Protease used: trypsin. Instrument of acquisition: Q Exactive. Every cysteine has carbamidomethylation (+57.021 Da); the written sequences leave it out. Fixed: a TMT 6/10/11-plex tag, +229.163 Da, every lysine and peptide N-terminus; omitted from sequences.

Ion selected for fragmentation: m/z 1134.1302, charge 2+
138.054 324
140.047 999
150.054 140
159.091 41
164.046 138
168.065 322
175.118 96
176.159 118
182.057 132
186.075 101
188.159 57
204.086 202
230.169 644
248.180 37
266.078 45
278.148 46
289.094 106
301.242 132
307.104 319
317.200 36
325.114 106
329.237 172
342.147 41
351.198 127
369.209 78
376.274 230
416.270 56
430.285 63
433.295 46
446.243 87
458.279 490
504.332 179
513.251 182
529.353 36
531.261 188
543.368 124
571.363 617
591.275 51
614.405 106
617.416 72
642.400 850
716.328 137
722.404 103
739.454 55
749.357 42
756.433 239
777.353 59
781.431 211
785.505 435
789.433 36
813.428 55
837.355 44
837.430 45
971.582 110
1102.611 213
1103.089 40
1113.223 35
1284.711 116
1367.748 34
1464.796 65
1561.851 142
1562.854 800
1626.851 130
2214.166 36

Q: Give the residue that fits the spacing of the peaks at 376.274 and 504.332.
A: The spacing of 128.058 matches glutamine (Q), whose residue mass is 128.059.

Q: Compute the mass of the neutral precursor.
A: It is 2266.246 Da, since (m/z − 1.00728) × 2 gives that value.

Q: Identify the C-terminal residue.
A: Residue: lysine (K).

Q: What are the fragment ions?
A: y1 +K = 376.274 | y2 +Q = 504.332 | y3 +I = 617.416 | y5 +PA = 785.505 | y6 +W = 971.582 | y9 +PSE = 1284.711 | y12++ +PPM[+15.9949] = 813.428 | b1 +V = 329.237 | b2 +E = 458.279 | b3 +L = 571.363 | b4 +A = 642.400 | b5 +P = 739.454 | y10-CH4SO = 1367.748 | y11-CH4SO = 1464.796 | y12-CH4SO = 1561.851 | y12-CH4SO++ = 781.431 | a1 = 301.242 | a2 = 430.285 | a3 = 543.368 | a4 = 614.405 | PPM[+15.9949] internal = 342.147 | imm. W = 159.091 | intact tag = 230.169

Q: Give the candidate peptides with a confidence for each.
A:
1. VELAPPM[+15.9949]PSEWPAIQK [0.99]

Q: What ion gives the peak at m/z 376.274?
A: The peak at m/z 376.274 is assigned to y1, which represents the last residue (K), charge 1+.

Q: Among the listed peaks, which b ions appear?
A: b1, b2, b3, b4 and b5.

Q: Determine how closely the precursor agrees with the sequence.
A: theoretical_mz=1134.1291; error=+0.9 ppm.

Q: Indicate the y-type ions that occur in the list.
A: y1, y2, y3, y5, y6, y9 and y12.